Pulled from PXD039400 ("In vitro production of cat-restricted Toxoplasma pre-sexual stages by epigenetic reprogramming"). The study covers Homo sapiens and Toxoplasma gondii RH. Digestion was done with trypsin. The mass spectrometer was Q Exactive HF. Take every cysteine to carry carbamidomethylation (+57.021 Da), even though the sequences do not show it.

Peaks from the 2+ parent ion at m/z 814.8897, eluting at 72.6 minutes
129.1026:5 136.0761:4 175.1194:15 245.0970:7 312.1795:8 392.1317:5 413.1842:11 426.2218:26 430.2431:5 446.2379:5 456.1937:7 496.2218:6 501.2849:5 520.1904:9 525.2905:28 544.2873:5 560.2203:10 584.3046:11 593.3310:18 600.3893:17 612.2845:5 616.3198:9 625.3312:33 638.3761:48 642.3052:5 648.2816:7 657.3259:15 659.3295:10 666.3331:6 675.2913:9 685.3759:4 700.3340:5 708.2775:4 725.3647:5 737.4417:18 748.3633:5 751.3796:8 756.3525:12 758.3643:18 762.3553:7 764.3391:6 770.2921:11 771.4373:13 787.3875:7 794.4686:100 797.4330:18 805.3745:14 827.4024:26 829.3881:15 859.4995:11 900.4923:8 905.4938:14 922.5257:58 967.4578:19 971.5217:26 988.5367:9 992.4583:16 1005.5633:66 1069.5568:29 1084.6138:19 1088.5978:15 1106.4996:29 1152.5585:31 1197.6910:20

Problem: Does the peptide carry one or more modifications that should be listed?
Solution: Yes, this peptide has cyclisation to pyroglutamate on the N-terminus, oxidation on M5 and oxidation on M6.

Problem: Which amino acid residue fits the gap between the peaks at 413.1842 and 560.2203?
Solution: Difference 147.0361, in line with methionine (M) with oxidation (residue mass 147.0354).

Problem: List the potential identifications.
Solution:
  [Gln->pyro-Glu]-QGFPM[Oxidation]M[Oxidation]QGVLVNHR: 0.99

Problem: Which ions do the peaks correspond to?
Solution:
  175.1194 y1
  312.1795 y2
  392.1317 int. PM[Oxidation]M[Oxidation]
  413.1842 b4
  426.2218 y3
  496.2218 b5-CH4SO
  520.1904 int. PM[Oxidation]M[Oxidation]Q
  525.2905 y4
  560.2203 b5
  625.3312 y11-CH4SO^2
  638.3761 y5
  657.3259 y11^2
  737.4417 y6
  794.4686 y7
  905.4938 y8-NH3
  922.5257 y8
  1005.5633 y9-CH4SO
  1069.5568 y9

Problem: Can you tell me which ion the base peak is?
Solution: m/z 794.4686 is due to y7, that is, the last 7 residues (GVLVNHR), charge 1+.

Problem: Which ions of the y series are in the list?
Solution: y1, y2, y3, y4, y5, y6, y7, y8, y9 and y11.

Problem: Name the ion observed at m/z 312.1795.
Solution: Ion: y2. m/z: 312.1795. Corresponds to the last 2 residues (HR), charge 1+.

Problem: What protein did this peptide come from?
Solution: 40S ribosomal protein S6 (BN1205_008650, B9PVR5, Toxoplasma gondii), residues 59 to 72.